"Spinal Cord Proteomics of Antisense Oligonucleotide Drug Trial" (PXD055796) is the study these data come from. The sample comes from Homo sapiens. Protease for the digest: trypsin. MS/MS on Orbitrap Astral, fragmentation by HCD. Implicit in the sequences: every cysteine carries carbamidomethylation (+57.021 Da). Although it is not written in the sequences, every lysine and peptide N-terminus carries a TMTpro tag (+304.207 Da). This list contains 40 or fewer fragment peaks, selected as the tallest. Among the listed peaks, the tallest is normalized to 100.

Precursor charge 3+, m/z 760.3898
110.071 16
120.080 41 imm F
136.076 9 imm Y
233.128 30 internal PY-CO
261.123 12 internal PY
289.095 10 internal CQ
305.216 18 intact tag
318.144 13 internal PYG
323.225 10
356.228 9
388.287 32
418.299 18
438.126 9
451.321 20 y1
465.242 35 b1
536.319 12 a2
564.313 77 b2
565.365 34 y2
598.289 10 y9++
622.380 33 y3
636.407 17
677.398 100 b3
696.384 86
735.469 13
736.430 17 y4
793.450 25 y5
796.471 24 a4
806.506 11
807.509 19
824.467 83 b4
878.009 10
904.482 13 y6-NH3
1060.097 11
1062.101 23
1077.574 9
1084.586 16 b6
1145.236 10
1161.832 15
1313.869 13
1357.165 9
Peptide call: CVLFPYGGCQGNGNK
Est. probability: 99%
Modifications: only the fixed ones; Elemental formula: C87[13C]14H157N23[15N]4O28S2; Mass error: -0.4 ppm; Bond coverage: 10 of 14; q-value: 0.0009; Protein match: Protein AMBP (AMBP, P02760); Location: 312-326; Observed mass: 2278.148 Da; Order not fixed by the main ion series: P5-Y6, G7-Q10